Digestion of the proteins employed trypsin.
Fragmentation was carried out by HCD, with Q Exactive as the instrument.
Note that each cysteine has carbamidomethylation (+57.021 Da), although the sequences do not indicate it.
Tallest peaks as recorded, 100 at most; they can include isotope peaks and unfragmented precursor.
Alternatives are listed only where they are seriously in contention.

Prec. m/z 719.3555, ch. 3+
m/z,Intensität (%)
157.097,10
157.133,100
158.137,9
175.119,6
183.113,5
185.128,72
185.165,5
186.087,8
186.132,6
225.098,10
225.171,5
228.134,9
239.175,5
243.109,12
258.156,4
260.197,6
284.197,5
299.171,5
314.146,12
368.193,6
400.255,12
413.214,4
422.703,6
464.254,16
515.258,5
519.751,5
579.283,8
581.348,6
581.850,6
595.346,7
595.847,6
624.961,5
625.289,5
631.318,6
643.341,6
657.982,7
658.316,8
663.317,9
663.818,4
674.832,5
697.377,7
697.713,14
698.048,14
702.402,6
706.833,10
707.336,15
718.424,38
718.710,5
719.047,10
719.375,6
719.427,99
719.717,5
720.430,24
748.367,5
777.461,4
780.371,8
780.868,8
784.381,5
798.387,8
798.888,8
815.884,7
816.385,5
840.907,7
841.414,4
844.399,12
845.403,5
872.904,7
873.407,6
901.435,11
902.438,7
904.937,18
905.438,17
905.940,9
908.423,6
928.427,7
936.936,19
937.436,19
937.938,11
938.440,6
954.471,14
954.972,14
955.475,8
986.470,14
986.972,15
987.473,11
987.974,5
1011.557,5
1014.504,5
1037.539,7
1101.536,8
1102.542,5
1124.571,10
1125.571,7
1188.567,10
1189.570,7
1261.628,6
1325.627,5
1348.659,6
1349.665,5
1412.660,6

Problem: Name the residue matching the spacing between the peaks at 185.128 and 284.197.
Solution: The difference is 99.069, which corresponds to valine (V), residue mass 99.068.

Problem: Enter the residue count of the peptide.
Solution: Length: 21 residues.

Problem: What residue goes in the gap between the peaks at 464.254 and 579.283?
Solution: The spacing comes out at 115.029. That corresponds to aspartate (D), residue mass 115.027.

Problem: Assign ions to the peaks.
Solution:
157.133: a2
185.128: b2
936.936: y18^2+
937.436: y18^2+ isotope
904.937: y18-64^2+
905.438: y18-64^2+ isotope
464.254: y4
707.336: y6
986.972: y19^2+ isotope
954.471: y19-64^2+
986.470: y19^2+
954.972: y19-64^2+ isotope
314.146: int GANA
844.399: y7
400.255: y4-64
243.109: int GAN
937.938: y18^2+ 2nd isotope
987.473: y19^2+ 2nd isotope
157.097: int VG
706.833: y13^2+
1124.571: y11-64
225.098: int SH
1188.567: y11
228.134: int VGA
158.137: a2 isotope
663.317: y12^2+
905.940: y18-64^2+ 2nd isotope
780.371: y14^2+
1101.536: y10
780.868: y14^2+ isotope
658.316: y19^3+ isotope
955.475: y19-64^2+ 2nd isotope
186.087: int AN
579.283: y5
815.884: y15^2+
1125.571: y11-64 isotope
928.427: y18-17^2+
657.982: y19^3+
872.904: y16^2+
840.907: y16-64^2+
1037.539: y10-64
1189.570: y11 isotope
1348.659: y13-64
422.703: y7^2+
873.407: y16^2+ isotope
1412.660: y13
908.423: y17^2+
631.318: y12-64^2+
938.440: y18^2+ 3rd isotope
1261.628: y12-64
643.341: y6-64
186.132: b2 isotope
260.197: y2
1325.627: y12
1349.665: y13-64 isotope
284.197: b3
816.385: y15^2+ isotope
519.751: b11-17^2+
845.403: y7 isotope
748.367: y14-64^2+
1102.542: y10 isotope
625.289: y18^3+ isotope
1014.504: y9
987.974: y19^2+ 3rd isotope
674.832: y13-64^2+
624.961: y18^3+
663.818: y12^2+ isotope
841.414: y16-64^2+ isotope

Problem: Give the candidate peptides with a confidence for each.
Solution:
* AIVGANAFSHSSGIHQDGM[+15.9949]LK (99%)